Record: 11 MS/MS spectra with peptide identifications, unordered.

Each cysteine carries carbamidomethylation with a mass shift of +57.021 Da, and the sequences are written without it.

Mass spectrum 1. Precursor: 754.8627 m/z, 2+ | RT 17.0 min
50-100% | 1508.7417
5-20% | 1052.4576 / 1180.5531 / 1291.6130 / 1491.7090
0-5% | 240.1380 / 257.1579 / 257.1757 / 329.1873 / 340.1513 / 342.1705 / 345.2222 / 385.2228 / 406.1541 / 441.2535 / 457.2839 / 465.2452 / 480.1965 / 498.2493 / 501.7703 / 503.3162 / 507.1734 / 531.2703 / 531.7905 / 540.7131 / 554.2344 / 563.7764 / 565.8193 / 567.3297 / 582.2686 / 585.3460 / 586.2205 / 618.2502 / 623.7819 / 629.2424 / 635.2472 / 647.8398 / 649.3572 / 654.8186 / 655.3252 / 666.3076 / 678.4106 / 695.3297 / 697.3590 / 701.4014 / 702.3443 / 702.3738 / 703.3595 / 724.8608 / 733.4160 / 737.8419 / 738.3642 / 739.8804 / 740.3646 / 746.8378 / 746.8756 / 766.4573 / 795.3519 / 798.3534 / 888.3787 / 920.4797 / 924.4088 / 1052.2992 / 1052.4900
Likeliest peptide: SLQKQEETCVMR
Confidence: fairly confident
Calculated monoisotopic mass: 1507.7123 Da; Mass error: -1.0 ppm; Bonds covered: 6 of 11
Peak annotations: 1508.7417 is parent+ | 1180.5531 is y9+ | 1052.4576 is y8+ | 1291.6130 is y10-NH3+ | 795.3519 is y6+ | 585.3460 is b5+ | 924.4088 is y7+ | 655.3252 is y10++ isotope | 666.3076 is y5+ | 329.1873 is b3+ | 582.2686 is y9-NH3++ | 654.8186 is y10++ | 457.2839 is b4+ | 567.3297 is b5-H2O+ | 697.3590 is b6-NH3+ | 702.3443 is y11-H2O++

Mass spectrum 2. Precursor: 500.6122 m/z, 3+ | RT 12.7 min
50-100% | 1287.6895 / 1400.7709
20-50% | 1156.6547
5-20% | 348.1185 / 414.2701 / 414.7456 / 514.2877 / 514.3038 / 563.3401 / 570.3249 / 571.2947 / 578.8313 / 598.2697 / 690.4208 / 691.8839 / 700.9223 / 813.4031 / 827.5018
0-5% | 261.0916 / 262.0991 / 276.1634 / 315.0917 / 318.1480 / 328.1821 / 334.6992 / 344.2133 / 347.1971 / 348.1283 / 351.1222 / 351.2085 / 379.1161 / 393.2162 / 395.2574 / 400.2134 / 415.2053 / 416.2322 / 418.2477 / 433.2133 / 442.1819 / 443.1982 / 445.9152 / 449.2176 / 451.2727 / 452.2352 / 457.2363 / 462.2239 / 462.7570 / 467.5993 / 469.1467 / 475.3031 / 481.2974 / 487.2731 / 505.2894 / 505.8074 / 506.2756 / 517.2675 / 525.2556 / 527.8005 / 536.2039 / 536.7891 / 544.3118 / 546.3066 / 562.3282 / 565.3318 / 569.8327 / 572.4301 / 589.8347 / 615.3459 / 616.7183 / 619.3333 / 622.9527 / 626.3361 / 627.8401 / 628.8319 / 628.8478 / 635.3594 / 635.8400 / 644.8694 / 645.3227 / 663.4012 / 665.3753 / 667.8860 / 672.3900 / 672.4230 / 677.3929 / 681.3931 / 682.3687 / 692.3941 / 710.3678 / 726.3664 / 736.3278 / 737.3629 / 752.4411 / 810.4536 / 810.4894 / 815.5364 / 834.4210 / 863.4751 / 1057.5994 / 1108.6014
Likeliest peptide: VLMESIHKSKAEK
Confidence: confident
Calculated monoisotopic mass: 1498.8177 Da; Mass error: -2.0 ppm; Bonds covered: 8 of 12
Peak annotations: 1287.6895 is y11+ | 1400.7709 is y12+ | 1156.6547 is y10+ | 690.4208 is y6+ | 514.3038 is y9++ | 578.8313 is y10++ | 691.8839 is y12-H2O++ | 544.3118 is y5-H2O+ | 467.5993 is y12+++ | 261.0916 is ME internal | 562.3282 is y5+ | 276.1634 is y2+ | 347.1971 is y3+ | 348.1283 is MES internal | 635.8400 is y11-NH3++ | 810.4536 is y7-NH3+ | 672.4230 is y6-H2O+ | 481.2974 is HKSK internal

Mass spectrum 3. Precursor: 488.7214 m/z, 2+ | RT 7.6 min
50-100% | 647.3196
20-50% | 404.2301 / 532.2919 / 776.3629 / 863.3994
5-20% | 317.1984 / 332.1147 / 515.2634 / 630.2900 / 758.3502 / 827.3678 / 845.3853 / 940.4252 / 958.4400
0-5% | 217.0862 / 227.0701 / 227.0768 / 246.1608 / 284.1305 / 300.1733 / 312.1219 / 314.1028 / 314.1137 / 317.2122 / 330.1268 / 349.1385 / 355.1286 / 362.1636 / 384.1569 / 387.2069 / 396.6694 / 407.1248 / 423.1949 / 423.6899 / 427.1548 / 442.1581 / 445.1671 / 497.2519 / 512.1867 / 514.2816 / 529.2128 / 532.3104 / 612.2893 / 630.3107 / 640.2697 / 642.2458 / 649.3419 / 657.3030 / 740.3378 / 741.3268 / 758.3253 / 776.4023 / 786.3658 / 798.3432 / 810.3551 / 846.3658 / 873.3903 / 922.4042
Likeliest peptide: [+42.0106]-ASEDQSAAR
Confidence: confident
Calculated monoisotopic mass: 975.4258 Da; Mass error: +2.6 ppm; Bonds covered: 7 of 8
Peak annotations: 647.3196 is y6+ | 532.2919 is y5+ | 404.2301 is y4+ | 776.3629 is y7+ | 863.3994 is y8+ | 515.2634 is y5-NH3+ | 630.2900 is y6-NH3+ | 758.3502 is y7-H2O+ | 317.1984 is y3+ | 845.3853 is y8-H2O+ | 332.1147 is SED internal | 312.1219 is b3-H2O+ | 427.1548 is b4-H2O+ | 246.1608 is y2+ | 314.1028 is SED-H2O internal | 445.1671 is b4+ | 514.2816 is y5-H2O+ | 642.2458 is b6-H2O+ | 846.3658 is y8-NH3+ | 300.1733 is y3-NH3+ | 217.0862 is SE internal | 423.6899 is y8-NH3++ | 387.2069 is y4-NH3+ | 423.1949 is y8-H2O++

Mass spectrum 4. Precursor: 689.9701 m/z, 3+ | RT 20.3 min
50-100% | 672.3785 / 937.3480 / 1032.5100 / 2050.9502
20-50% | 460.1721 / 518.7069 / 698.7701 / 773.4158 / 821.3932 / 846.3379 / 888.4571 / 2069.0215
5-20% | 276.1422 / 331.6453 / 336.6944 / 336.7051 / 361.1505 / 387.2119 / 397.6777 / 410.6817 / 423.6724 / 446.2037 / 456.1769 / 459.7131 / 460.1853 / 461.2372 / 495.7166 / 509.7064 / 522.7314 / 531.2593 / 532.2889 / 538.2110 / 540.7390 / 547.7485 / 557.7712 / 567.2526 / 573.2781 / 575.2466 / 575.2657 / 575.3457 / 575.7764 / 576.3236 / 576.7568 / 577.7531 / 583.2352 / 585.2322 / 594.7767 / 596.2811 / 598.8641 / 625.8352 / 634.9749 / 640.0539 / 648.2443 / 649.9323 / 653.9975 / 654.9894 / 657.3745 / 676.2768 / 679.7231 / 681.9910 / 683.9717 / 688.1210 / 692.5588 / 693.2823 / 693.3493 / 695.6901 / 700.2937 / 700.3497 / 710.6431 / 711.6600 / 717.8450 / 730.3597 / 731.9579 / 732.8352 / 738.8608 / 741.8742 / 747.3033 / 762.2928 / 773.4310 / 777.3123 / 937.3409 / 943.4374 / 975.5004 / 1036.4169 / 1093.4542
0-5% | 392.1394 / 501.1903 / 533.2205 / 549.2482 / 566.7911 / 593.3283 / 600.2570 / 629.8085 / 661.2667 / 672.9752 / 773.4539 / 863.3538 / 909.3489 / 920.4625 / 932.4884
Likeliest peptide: SSDRDESCVGSDTPETGIR
Confidence: fairly confident
Calculated monoisotopic mass: 2066.8811 Da; Mass error: +3.6 ppm; Bonds covered: 9 of 18
Peak annotations: 672.3785 is y6+ | 1032.5100 is y10+ | 518.7069 is b9++ | 888.4571 is y8+ | 773.4158 is y7+ | 460.1721 is b8-H2O++ | 698.7701 is b13++ | 1036.4169 is b9+ | 975.5004 is y9+ | 937.3409 is b8+ | 509.7064 is b9-H2O++ | 648.2443 is b12++ | 336.6944 is y6++ | 538.2110 is b10-H2O++ | 747.3033 is b14++ | 387.2119 is y7++ | 557.7712 is y11-NH3++ | 683.9717 is parent-H2O+++ | 446.2037 is b4+ | 777.3123 is b7+ | 909.3489 is a8+

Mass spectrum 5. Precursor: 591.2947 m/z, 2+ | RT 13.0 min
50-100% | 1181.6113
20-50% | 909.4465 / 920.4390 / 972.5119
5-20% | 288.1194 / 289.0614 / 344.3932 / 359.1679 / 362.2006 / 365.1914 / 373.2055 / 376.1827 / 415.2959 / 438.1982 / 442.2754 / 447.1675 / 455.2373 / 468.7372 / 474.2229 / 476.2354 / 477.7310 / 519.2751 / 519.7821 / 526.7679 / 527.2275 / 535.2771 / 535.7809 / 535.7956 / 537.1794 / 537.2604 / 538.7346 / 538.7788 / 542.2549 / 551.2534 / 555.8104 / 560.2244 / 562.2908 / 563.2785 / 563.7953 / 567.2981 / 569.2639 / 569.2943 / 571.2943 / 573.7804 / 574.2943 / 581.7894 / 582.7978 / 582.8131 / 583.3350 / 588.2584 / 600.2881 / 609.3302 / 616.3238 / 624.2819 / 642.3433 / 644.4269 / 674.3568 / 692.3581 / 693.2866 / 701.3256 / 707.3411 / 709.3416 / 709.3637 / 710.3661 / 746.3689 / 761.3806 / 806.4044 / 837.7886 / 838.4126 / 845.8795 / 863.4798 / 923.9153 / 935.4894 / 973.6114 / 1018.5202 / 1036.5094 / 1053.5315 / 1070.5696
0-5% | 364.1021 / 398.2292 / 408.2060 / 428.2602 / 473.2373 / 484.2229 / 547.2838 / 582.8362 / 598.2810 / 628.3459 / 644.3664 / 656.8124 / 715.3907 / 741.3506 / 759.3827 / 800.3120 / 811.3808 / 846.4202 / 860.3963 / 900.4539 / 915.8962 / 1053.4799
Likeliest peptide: GSKAESFVDNK
Confidence: fairly confident
Calculated monoisotopic mass: 1180.5724 Da; Mass error: +2.1 ppm; Bonds covered: 5 of 10
Peak annotations: 909.4465 is y8+ | 376.1827 is y3+ | 707.3411 is b7+ | 542.2549 is b6-H2O+ | 709.3416 is y6+ | 519.2751 is y9++ | 806.4044 is b8+ | 473.2373 is b5+

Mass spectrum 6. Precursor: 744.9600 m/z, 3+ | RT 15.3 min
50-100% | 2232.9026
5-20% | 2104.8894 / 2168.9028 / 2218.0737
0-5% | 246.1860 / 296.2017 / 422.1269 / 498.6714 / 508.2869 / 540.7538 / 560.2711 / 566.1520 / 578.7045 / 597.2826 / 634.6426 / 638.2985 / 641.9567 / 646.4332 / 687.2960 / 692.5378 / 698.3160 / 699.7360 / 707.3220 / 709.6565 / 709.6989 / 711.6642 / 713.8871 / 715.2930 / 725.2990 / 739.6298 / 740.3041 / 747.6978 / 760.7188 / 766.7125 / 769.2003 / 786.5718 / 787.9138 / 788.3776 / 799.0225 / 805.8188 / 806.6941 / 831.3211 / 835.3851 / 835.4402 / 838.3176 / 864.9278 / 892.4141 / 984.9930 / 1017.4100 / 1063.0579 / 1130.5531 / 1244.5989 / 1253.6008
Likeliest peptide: CCEDGM[+15.9949]RDNPM[+15.9949]KFPCQR
Confidence: fairly confident
Calculated monoisotopic mass: 2231.8639 Da; Mass error: -2.6 ppm; Bonds covered: 5 of 16; Source protein: Complement C3 (C3, Q2UVX4); Location: 691-707
Peak annotations: 560.2711 is y4+ | 769.2003 is b6+ | 422.1269 is a3+ | 597.2826 is y9++ | 835.4402 is y6+ | 1244.5989 is y10-CH4SO+ | 707.3220 is y5+ | 699.7360 is b11++

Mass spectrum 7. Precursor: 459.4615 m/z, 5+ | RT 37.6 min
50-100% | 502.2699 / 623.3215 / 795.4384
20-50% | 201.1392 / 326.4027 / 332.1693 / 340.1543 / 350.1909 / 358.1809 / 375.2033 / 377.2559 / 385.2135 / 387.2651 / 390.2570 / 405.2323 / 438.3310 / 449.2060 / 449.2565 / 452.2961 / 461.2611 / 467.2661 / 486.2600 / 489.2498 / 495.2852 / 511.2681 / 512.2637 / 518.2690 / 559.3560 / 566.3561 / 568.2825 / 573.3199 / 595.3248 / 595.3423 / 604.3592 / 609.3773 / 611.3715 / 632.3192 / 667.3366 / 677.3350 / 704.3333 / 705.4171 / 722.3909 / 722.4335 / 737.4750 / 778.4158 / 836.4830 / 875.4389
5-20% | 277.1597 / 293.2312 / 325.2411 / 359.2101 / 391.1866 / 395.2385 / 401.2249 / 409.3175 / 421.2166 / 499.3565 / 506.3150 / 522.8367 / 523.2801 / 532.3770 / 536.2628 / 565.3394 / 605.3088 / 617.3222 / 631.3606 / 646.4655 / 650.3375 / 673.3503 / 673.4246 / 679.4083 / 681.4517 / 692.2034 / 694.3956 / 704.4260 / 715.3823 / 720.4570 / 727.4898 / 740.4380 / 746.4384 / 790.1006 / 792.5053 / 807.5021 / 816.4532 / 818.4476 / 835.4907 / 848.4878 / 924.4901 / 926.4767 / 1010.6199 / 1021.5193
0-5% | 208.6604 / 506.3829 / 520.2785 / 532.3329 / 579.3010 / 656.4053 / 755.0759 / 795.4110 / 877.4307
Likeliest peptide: DLKEHVIKPVIPEKYLDEK
Confidence: fairly confident
Calculated monoisotopic mass: 2292.2729 Da; Mass error: -0.8 ppm; Bonds covered: 7 of 18
Peak annotations: 795.4384 is y6+ | 623.3215 is b5+ | 722.3909 is b6+ | 667.3366 is y5+ | 486.2600 is b4+ | 511.2681 is y8++ | 595.3248 is a5+ | 605.3088 is b5-H2O+ | 391.1866 is y3+ | 818.4476 is b7-NH3+ | 694.3956 is a6+

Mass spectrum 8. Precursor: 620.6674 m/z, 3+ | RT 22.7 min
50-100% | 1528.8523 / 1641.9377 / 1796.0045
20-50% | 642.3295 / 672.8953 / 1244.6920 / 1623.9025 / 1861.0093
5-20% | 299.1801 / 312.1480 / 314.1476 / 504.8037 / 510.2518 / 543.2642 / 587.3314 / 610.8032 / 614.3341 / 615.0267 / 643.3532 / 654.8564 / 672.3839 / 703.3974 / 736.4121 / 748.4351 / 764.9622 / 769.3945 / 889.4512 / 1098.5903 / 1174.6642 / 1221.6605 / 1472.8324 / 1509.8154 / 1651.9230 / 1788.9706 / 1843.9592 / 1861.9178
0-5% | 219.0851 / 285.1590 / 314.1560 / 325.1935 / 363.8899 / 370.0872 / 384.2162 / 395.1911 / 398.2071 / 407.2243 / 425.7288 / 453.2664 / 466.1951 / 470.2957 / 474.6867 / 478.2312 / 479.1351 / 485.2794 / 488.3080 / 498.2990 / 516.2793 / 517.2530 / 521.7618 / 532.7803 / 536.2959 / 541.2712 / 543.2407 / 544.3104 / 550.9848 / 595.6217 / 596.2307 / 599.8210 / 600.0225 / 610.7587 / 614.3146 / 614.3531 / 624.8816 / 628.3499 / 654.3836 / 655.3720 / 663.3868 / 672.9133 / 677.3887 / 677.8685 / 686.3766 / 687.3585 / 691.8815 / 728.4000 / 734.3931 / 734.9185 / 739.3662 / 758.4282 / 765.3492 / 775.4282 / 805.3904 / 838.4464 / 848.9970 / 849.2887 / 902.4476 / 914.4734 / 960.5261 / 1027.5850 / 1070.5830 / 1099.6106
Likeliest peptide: AM[+15.9949]IGQVAGGGRTEKPMLK
Confidence: fairly confident
Calculated monoisotopic mass: 1858.9757 Da; Mass error: +2.5 ppm; Bonds covered: 7 of 17
Peak annotations: 1528.8523 is y15+ | 1641.9377 is y16+ | 1244.6920 is y12+ | 1623.9025 is y16-H2O+ | 587.3314 is y11++ | 1788.9706 is y17+ | 736.4121 is y14++ | 614.3341 is y12-NH3++ | 672.3839 is y13++ | 285.1590 is GQV internal | 728.4000 is y6-NH3+ | 219.0851 is b2+ | 325.1935 is b4-CH4SO+ | 663.3868 is y13-H2O++ | 314.1560 is b3-H2O+ | 517.2530 is b5+ | 677.8685 is b14-H2O++ | 1099.6106 is y10-NH3+ | 687.3585 is b7+

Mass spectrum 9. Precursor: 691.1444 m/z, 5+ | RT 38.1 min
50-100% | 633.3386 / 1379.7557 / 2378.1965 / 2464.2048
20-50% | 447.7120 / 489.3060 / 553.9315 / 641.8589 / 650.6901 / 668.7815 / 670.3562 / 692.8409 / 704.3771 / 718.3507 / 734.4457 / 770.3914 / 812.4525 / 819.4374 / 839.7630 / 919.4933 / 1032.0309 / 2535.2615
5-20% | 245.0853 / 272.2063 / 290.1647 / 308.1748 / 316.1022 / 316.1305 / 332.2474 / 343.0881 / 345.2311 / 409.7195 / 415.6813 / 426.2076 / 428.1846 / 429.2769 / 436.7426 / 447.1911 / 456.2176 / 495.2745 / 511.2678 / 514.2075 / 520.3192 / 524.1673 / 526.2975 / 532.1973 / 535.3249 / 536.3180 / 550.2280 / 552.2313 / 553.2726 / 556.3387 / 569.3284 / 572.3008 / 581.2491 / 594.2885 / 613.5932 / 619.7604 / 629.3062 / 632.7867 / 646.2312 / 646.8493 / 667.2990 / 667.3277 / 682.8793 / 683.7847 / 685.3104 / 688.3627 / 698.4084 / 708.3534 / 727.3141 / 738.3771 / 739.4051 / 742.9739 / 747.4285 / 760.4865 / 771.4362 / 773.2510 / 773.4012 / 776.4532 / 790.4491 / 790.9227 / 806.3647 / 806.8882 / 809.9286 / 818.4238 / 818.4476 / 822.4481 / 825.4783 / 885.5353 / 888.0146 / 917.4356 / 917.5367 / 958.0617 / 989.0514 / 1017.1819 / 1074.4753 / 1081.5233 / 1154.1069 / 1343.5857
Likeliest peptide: GIHPEVANVASADEFEYKDPVDGSVSKHQGIR
Confidence: fairly confident
Calculated monoisotopic mass: 3450.6804 Da; Mass error: +1.5 ppm; Bonds covered: 10 of 31
Peak annotations: 633.3386 is b6+ | 1379.7557 is y13+ | 2464.2048 is y22+ | 2535.2615 is y23+ | 704.3771 is b7+ | 641.8589 is y12++ | 818.4238 is b8+ | 345.2311 is y3+ | 526.2975 is y10-NH3++ | 290.1647 is b3-H2O+ | 308.1748 is b3+ | 456.2176 is PVDGS internal | 825.4783 is y7+ | 409.7195 is b8++

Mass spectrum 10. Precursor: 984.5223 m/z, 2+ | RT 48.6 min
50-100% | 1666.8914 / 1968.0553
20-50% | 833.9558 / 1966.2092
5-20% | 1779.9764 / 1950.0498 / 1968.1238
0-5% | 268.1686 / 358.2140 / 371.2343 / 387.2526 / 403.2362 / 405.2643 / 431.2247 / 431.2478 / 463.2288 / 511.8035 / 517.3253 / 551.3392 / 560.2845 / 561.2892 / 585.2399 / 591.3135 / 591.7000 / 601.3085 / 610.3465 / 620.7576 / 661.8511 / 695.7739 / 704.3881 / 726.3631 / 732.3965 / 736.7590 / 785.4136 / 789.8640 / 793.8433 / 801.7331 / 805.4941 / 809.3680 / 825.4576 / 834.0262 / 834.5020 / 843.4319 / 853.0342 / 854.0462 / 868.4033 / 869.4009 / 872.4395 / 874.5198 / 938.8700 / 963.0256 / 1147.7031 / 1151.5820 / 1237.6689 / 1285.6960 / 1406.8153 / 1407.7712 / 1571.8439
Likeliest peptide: TSIPYGLEGGTEFVLEKK
Confidence: fairly confident
Calculated monoisotopic mass: 1967.0252 Da; Mass error: +2.5 ppm; Bonds covered: 5 of 17
Peak annotations: 1666.8914 is y15+ | 1968.0553 is parent+ | 833.9558 is y15++ | 1779.9764 is y16+ | 517.3253 is y4+ | 785.4136 is y14++ | 874.5198 is y7-H2O+ | 843.4319 is b8-H2O+ | 732.3965 is b7+ | 601.3085 is b6-H2O+

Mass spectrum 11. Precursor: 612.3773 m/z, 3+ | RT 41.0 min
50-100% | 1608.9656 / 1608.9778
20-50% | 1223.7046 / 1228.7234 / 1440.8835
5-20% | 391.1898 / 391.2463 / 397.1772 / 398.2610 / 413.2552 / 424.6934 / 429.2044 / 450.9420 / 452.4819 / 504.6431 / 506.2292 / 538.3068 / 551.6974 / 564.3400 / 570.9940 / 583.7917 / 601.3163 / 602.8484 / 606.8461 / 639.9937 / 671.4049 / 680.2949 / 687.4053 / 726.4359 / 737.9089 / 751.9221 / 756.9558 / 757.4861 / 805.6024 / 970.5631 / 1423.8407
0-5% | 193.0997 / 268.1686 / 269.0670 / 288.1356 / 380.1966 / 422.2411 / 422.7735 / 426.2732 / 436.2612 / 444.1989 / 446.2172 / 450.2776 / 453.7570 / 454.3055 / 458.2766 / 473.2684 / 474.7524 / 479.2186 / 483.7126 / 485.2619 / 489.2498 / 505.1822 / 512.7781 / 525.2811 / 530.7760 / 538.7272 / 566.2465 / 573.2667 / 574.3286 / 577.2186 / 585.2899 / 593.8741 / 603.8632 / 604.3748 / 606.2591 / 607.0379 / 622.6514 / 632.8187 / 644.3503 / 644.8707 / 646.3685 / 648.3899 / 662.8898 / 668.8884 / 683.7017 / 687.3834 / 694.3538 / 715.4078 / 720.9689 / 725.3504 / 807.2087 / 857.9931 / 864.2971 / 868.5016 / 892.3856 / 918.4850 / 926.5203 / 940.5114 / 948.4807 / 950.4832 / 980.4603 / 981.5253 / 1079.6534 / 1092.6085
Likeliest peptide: LLPAVITASKDRVPNIK
Confidence: fairly confident
Calculated monoisotopic mass: 1834.1040 Da; Mass error: +3.3 ppm; Bonds covered: 4 of 16
Peak annotations: 1608.9656 is y15+ | 1228.7234 is y11+ | 1423.8407 is y13-NH3+ | 671.4049 is y12++ | 564.3400 is y10++ | 1092.6085 is b11-NH3+ | 662.8898 is y12-NH3++

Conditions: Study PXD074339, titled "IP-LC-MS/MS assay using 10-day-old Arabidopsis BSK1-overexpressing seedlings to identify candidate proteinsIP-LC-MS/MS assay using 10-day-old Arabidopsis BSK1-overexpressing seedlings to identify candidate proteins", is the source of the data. Sample species: Arabidopsis thaliana. The study seeks proteins that interact with the kinase BSK1 in Arabidopsis. Experimental condition: material: seedlings; time: 10 days; extract: anti-GFP immunoprecipitation. Cleaved with trypsin. The spectra come from timsTOF Pro, and fragmentation was by CID.